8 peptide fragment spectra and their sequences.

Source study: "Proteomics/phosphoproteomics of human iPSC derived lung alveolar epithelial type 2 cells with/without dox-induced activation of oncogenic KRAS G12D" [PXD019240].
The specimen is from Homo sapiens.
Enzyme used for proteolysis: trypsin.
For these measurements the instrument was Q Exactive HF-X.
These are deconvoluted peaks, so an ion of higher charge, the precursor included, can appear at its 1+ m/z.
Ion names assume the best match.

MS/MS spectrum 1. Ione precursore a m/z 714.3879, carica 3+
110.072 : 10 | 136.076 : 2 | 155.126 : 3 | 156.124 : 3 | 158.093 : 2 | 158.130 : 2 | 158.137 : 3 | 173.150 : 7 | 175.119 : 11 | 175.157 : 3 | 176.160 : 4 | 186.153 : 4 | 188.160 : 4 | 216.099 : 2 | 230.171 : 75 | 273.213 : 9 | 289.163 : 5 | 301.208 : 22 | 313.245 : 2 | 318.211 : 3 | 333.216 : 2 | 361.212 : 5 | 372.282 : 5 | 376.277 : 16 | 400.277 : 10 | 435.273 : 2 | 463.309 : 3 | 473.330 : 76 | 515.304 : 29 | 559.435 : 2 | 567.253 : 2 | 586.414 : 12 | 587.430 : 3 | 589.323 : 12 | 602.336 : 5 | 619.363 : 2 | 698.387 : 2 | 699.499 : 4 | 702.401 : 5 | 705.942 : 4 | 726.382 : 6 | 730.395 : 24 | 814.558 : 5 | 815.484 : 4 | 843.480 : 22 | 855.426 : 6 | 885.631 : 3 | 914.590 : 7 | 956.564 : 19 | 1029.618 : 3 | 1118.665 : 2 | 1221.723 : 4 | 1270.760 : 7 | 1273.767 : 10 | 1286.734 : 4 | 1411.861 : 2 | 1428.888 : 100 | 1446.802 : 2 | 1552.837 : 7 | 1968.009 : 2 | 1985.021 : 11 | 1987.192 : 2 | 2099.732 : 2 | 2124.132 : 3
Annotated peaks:
- 175.119: y1
- 435.273: y3
- 1286.734: y8
- 1552.837: y10
- 361.212: b1
- 589.323: b3
- 726.382: b4
- 855.426: b5
- 158.093: y1-NH3
- 333.216: a1
- 698.387: a4
- 110.072: imm(H)
- 136.076: imm(Y)
- 230.171: intact tag
Potential peptides:
  (+229.16)-MLDHEYTTK(+229.16)EIFR	0.90
Precursor error: +1.2 ppm
Cleavages seen: 6 of 12
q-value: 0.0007
Source protein: DNA topoisomerase 1 (TOP1, P11387)
Location: 263-275

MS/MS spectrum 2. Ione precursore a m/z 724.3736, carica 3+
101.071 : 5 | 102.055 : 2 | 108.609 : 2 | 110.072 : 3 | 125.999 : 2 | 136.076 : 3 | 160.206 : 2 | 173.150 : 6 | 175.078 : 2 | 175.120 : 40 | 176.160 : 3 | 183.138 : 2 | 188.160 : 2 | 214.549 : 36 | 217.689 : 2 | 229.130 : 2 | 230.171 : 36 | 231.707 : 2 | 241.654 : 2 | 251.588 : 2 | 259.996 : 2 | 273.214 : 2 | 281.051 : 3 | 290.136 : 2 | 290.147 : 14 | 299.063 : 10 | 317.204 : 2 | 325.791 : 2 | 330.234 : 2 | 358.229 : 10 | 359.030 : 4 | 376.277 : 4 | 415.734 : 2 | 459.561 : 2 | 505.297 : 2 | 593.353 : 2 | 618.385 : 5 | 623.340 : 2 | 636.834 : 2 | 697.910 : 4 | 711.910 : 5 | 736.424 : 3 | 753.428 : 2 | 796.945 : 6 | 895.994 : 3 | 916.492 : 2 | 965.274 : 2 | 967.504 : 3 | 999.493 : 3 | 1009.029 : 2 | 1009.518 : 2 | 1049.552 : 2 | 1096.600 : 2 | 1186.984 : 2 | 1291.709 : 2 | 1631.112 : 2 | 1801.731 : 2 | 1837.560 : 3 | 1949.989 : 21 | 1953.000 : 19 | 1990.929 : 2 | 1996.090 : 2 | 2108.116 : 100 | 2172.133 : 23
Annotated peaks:
- 175.120: y1
- 290.147: y2
- 358.229: b1
- 505.297: b2
- 618.385: b3
- 330.234: a1
- 101.071: imm(Q)
- 102.055: imm(E)
- 230.171: intact tag
Potential peptides:
  (+229.16)-QFLSETEK(+229.16)M(+15.99)SPEDR	0.90
Precursor error: +0.4 ppm
Cleavages seen: 5 of 13
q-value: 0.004
Source protein: Ubiquitin carboxyl-terminal hydrolase isozyme L1 (UCHL1, P09936)
Location: 116-129

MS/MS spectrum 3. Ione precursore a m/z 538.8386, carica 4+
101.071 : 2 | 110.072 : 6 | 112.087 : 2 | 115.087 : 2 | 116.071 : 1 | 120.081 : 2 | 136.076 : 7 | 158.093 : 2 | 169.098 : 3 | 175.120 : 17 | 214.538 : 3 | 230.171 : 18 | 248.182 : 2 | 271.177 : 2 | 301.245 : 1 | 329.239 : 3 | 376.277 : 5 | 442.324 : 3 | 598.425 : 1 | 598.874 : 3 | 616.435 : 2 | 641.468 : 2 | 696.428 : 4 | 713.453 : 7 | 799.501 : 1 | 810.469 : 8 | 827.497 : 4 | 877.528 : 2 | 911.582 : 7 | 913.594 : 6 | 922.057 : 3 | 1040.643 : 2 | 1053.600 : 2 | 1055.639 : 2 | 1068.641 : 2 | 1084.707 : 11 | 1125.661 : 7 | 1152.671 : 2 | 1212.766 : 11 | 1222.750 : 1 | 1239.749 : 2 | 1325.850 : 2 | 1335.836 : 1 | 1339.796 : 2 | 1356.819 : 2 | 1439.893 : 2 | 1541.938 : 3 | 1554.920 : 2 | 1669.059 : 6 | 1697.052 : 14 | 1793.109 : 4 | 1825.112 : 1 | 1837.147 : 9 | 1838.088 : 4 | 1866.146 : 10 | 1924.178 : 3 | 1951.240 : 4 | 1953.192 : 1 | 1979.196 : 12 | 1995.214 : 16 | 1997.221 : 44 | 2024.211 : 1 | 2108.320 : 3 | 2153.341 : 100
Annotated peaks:
- 175.120: y1
- 1084.707: y8
- 1212.766: y9
- 1325.850: y10
- 1439.893: y11
- 1554.920: y12
- 329.239: b1
- 442.324: b2
- 598.425: b3
- 713.453: b4
- 827.497: b5
- 1068.641: b7
- 1125.661: b8
- 1339.796: b10
- 1697.052: b11
- 158.093: y1-NH3
- 271.177: y2-NH3
- 696.428: b4-NH3
- 810.469: b5-NH3
- 301.245: a1
- 799.501: a5
- 1040.643: a7
- 1669.059: a11
- 101.071: imm(Q)
- 112.087: imm(R-NH3)
- 230.171: intact tag
Potential peptides:
  (+229.16)-VLRDNIQGITK(+229.16)PAIR	0.99
Precursor error: -0.2 ppm
Cleavages seen: 11 of 14
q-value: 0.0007
Source protein: Histone H4 (H4C1, P62805)
Location: 22-36

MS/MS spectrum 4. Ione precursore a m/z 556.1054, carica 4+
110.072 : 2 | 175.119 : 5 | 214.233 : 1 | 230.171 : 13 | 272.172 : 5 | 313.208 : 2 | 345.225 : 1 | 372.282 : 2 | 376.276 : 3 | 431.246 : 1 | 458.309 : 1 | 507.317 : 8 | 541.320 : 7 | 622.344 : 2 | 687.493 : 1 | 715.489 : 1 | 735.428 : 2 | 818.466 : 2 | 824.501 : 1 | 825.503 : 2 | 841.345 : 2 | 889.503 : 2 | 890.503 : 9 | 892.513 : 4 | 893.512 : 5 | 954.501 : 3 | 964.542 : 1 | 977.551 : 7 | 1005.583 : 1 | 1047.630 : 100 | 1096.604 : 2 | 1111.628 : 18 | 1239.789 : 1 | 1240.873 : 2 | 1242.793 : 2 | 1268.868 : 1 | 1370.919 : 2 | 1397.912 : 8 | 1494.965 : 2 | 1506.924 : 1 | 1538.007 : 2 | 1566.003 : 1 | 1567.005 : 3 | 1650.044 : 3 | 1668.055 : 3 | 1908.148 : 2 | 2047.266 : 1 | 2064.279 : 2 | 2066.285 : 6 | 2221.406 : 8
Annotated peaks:
- 175.119: y1
- 345.225: y3
- 458.309: y4
- 824.501: y8
- 1506.924: y12
- 715.489: b2
- 1268.868: b5
- 1397.912: b6
- 1494.965: b7
- 1566.003: b8
- 687.493: a2
- 1240.873: a5
- 1538.007: a8
- 2221.406: precursor
- 230.171: intact tag
Potential peptides:
  (+229.16)-QK(+229.16)PK(+229.16)VEPATPLAVR	0.90
Precursor error: -0.1 ppm
Cleavages seen: 8 of 13
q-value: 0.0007
Source protein: Rab3 GTPase-activating protein non-catalytic subunit (RAB3GAP2, Q9H2M9)
Location: 364-377

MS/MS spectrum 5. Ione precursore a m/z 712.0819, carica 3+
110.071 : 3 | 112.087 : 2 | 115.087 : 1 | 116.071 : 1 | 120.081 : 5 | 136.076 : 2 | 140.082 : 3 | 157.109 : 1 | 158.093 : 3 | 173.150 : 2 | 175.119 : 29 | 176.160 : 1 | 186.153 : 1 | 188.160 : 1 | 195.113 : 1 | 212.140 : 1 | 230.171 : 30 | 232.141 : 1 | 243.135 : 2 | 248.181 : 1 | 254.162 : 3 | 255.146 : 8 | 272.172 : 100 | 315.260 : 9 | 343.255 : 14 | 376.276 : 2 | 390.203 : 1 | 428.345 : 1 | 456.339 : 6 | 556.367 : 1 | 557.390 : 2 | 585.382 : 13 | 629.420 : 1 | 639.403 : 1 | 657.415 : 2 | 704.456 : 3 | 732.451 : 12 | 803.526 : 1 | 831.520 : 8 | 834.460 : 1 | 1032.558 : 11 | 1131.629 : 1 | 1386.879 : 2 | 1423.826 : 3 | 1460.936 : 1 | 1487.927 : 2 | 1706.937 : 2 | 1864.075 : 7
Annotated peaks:
- 175.119: y1
- 272.172: y2
- 343.255: b1
- 456.339: b2
- 585.382: b3
- 732.451: b4
- 831.520: b5
- 1386.879: b8
- 1487.927: b9
- 157.109: y1-H2O
- 158.093: y1-NH3
- 254.162: y2-H2O
- 255.146: y2-NH3
- 315.260: a1
- 428.345: a2
- 557.390: a3
- 704.456: a4
- 803.526: a5
- 243.135: internal IE
- 390.203: internal IEF
- 556.367: internal PTK(+229.16)
- 657.415: internal PTK(+229.16)T
- 112.087: imm(R-NH3)
- 120.081: imm(F)
- 136.076: imm(Y)
- 230.171: intact tag
Potential peptides:
  (+229.16)-IIEFVPTK(+229.16)TPYDPR	0.99
Precursor error: -0.0 ppm
Cleavages seen: 9 of 13
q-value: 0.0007
Source protein: Acetyl-CoA carboxylase 1 (ACACA, Q13085)
Location: 1922-1935

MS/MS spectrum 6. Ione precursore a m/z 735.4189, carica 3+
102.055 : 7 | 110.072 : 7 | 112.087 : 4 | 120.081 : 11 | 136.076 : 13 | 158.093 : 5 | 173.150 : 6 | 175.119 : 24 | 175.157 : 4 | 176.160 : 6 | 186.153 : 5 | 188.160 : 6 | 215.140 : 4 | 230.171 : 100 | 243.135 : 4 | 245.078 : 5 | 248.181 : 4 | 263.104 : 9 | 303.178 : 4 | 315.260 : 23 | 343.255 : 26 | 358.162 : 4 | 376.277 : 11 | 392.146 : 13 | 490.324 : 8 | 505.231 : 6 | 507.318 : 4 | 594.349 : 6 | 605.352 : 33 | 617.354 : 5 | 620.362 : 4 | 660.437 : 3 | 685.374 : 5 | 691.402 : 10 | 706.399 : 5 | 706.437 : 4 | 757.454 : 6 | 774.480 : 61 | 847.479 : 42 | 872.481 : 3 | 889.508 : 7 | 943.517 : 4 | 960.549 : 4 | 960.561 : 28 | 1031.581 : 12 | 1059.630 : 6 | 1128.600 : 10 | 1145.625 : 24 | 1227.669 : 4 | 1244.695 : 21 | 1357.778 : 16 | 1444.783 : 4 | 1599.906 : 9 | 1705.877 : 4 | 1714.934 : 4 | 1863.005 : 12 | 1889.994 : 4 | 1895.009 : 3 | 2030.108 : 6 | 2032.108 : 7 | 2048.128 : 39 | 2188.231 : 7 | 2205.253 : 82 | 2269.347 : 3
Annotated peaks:
- 175.119: y1
- 303.178: y2
- 660.437: y3
- 774.480: y4
- 889.508: y5
- 960.549: y6
- 1031.581: y7
- 1145.625: y8
- 1357.778: y10
- 1599.906: y12
- 1714.934: y13
- 343.255: b1
- 490.324: b2
- 605.352: b3
- 847.479: b5
- 960.561: b6
- 1059.630: b7
- 158.093: y1-NH3
- 757.454: y4-NH3
- 872.481: y5-NH3
- 943.517: y6-NH3
- 1128.600: y8-NH3
- 315.260: a1
- 215.140: internal EI-CO
- 243.135: internal EI
- 245.078: internal DE
- 263.104: internal FD
- 358.162: internal DEI
- 392.146: internal FDE
- 505.231: internal FDEI
- 102.055: imm(E)
- 112.087: imm(R-NH3)
- 120.081: imm(F)
- 230.171: intact tag
Potential peptides:
  (+229.16)-IFDEILVNAADNK(+229.16)QR	0.99
Precursor error: -0.8 ppm
Cleavages seen: 13 of 14
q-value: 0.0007

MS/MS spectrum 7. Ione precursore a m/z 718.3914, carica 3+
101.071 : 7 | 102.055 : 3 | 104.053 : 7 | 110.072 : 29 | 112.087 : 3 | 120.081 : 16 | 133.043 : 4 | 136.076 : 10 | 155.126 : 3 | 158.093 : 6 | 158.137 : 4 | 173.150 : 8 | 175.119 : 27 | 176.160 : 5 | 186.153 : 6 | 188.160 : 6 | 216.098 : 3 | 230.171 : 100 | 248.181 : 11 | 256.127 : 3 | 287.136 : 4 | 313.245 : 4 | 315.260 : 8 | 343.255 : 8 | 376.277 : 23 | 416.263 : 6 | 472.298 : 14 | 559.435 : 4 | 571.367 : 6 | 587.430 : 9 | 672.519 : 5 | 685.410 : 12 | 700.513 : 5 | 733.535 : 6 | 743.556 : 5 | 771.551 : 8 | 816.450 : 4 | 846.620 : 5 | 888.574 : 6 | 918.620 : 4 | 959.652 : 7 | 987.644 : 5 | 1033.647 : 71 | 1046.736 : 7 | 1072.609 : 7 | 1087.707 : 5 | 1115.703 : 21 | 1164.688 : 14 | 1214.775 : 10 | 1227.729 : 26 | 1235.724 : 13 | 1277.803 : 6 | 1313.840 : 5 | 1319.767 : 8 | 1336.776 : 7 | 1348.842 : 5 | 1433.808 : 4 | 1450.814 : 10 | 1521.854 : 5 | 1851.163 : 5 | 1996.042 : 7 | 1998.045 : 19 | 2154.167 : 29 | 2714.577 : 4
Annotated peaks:
- 175.119: y1
- 343.255: b1
- 472.298: b2
- 571.367: b3
- 685.410: b4
- 816.450: b5
- 158.093: y1-NH3
- 287.136: y2-NH3
- 315.260: a1
- 101.071: imm(Q)
- 102.055: imm(E)
- 104.053: imm(M)
- 112.087: imm(R-NH3)
- 120.081: imm(F)
- 230.171: intact tag
Potential peptides:
  (+229.16)-LEVNMQAMK(+229.16)AQFER	0.90
Precursor error: -0.7 ppm
Cleavages seen: 6 of 13
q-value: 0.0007
Source protein: Myosin-10 (MYH10, P35580)
Location: 1565-1578

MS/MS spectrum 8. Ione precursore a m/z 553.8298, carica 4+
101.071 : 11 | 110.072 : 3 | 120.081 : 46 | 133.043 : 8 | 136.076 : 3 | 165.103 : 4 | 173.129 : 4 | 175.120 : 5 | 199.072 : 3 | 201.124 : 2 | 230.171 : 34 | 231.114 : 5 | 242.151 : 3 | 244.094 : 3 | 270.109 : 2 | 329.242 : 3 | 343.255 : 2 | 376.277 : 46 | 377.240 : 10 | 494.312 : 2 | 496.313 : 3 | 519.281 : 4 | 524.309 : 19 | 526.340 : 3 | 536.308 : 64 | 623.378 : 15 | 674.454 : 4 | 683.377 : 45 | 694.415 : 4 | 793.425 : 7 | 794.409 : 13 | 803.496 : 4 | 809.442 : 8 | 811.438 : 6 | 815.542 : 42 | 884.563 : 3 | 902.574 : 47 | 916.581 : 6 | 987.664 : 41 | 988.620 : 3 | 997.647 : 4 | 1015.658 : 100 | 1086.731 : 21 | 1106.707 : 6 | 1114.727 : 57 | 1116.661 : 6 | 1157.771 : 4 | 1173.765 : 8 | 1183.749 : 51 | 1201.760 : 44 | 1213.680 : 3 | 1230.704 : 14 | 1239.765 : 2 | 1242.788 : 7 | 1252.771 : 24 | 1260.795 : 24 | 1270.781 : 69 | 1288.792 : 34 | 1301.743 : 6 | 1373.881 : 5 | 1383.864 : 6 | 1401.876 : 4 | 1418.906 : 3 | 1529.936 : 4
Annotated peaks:
- 376.277: y1
- 536.308: y2
- 683.377: y3
- 811.438: y4
- 343.255: b1
- 815.542: b3
- 902.574: b4
- 1015.658: b5
- 1114.727: b6
- 1201.760: b7
- 1288.792: b8
- 1401.876: b9
- 1529.936: b10
- 519.281: y2-NH3
- 793.425: y4-H2O
- 794.409: y4-NH3
- 884.563: b4-H2O
- 997.647: b5-H2O
- 1183.749: b7-H2O
- 1270.781: b8-H2O
- 1383.864: b9-H2O
- 987.664: a5
- 1086.731: a6
- 1173.765: a7
- 1260.795: a8
- 1373.881: a9
- 173.129: internal SL-CO
- 201.124: internal SL
- 242.151: internal LQ
- 101.071: imm(Q)
- 120.081: imm(F)
- 133.043: imm(C(cam))
- 230.171: intact tag
Potential peptides:
  (+229.16)-LK(+229.16)DSLVSSLQFC(+57.02)K(+229.16)	0.99
Precursor error: -0.2 ppm
Cleavages seen: 11 of 12
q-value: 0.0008
Source protein: Cleavage and polyadenylation specificity factor subunit 2 (CPSF2, Q9P2I0)
Location: 610-622